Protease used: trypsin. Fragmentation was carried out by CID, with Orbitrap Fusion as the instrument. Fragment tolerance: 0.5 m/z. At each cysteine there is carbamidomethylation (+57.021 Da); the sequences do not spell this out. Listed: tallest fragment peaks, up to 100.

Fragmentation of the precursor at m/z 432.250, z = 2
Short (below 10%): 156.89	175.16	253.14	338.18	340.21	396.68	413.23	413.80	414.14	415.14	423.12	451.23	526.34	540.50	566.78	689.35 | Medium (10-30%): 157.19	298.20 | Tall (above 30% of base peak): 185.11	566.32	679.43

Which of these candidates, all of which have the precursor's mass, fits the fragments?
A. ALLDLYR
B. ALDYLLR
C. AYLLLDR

Result: A, ALLDLYR. Looking at matched b and y ions, we get 12 for A, 6 for B and 3 for C.

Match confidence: confident
Annotated peaks:
a2 or y1-H2O	157.19
y1	175.16
b2	185.11
b3	298.20
y2	338.18
y5++	340.21
b4	413.23
precursor-H2O++	423.12
y3	451.23
b5	526.34
y4	566.32
y5	679.43
b6	689.35